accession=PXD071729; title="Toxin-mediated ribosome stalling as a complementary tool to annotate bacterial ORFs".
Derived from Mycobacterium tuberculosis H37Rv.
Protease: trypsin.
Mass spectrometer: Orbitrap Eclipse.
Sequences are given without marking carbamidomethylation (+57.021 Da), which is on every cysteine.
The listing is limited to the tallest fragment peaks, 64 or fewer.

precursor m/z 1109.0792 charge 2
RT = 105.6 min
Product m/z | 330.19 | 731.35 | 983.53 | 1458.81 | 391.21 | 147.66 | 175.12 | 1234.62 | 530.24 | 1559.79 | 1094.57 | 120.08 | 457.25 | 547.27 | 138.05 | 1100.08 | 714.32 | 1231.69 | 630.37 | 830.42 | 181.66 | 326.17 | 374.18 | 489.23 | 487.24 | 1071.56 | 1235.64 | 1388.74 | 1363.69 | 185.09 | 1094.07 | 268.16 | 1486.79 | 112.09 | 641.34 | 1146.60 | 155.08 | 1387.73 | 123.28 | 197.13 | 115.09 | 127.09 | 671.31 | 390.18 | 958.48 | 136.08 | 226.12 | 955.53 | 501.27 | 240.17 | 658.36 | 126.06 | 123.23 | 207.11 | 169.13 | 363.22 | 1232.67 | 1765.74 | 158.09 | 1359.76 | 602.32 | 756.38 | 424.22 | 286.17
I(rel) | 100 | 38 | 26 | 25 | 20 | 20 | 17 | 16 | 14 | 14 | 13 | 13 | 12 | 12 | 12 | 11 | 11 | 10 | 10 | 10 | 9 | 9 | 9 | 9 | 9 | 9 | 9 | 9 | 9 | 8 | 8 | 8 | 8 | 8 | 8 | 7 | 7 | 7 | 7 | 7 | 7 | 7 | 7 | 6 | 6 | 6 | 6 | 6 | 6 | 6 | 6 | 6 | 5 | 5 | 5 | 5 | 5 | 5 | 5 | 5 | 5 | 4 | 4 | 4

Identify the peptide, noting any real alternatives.
FSRPGLPVEYLQVPSPSMGR
Match confidence: 0.99

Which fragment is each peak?
112.09 -> immonium R-NH3, 120.08 -> immonium F, 127.09 -> internal PG-CO, 136.08 -> immonium Y, 155.08 -> internal PG, 158.09 -> y1-NH3+, 169.13 -> internal PV-CO, 175.12 -> y1+, 185.09 -> internal PS, 197.13 -> internal PV, 207.11 -> a2+, 268.16 -> internal PGL, 326.17 -> internal PVE, 363.22 -> a3+, 374.18 -> b3-NH3+, 391.21 -> b3+, 489.23 -> internal PVEY, 530.24 -> y5-NH3+, 547.27 -> y5+, 630.37 -> a6+, 641.34 -> b6-NH3+, 658.36 -> b6+, 714.32 -> y7-NH3+, 731.35 -> y7+, 830.42 -> y8+, 958.48 -> y9+, 983.53 -> b9+, 1071.56 -> y10+, 1100.08 -> prec-H2O++, 1146.60 -> b10+, 1234.62 -> y11+, 1363.69 -> y12+, 1387.73 -> b12+, 1388.74 -> b12+ isotope, 1458.81 -> a13+, 1486.79 -> b13+, 1559.79 -> y14+

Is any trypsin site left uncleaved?
None.

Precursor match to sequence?
Theoretical m/z = 1109.0779, thus error = +1.2 ppm.